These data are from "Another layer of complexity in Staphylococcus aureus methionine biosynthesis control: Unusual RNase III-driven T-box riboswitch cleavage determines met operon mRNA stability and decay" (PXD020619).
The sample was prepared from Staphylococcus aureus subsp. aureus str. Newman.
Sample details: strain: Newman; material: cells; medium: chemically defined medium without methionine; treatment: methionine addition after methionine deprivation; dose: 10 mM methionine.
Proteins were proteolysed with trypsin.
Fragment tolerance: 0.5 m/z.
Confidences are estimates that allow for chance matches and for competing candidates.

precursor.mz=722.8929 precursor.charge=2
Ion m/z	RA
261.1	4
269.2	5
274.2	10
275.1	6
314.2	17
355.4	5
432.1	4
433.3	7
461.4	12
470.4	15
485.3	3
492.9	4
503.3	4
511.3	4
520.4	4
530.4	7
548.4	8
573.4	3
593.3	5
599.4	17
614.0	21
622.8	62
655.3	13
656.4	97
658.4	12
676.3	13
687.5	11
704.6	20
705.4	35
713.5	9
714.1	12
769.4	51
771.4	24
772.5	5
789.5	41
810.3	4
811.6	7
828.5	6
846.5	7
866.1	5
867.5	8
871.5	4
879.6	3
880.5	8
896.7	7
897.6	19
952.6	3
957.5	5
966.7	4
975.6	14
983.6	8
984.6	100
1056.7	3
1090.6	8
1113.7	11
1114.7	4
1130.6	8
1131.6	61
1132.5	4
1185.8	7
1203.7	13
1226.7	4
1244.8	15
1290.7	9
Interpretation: SLLFSQLGEDLSK(+8.01)
How sure: very high, 99%
Could also be: -
Elemental formula: C58[13C]6H105N13[15N]2O22; Mass error: +0.8 ppm; Explained intensity: 78%; Protein: UDP-N-acetylmuramoyl-L-alanyl-D-glutamate--L-lysine ligase (murE, P65479); Protein positions: 220-232; Residues the ladder does not order: S1-L2
Ion assignments: 314.2 -> b3, 355.4 -> y3, 433.3 -> a4, 461.4 -> b4, 470.4 -> y4, 492.9 -> y9++, 520.4 -> a5, 530.4 -> b5-H2O, 548.4 -> b5, 599.4 -> y5, 614.0 -> y11-H2O++, 622.8 -> y11++, 656.4 -> y6, 658.4 -> b6-H2O, 676.3 -> b6, 714.1 -> parent-H2O++, 769.4 -> y7, 771.4 -> b7-H2O, 789.5 -> b7, 828.5 -> b8-H2O, 846.5 -> b8, 879.6 -> y8-H2O, 880.5 -> y8-NH3, 897.6 -> y8, 957.5 -> b9-H2O, 966.7 -> y9-H2O, 975.6 -> b9, 984.6 -> y9, 1090.6 -> b10, 1113.7 -> y10-H2O, 1131.6 -> y10, 1132.5 -> y10 13C, 1185.8 -> b11-H2O, 1203.7 -> b11, 1226.7 -> y11-H2O, 1244.8 -> y11, 1290.7 -> b12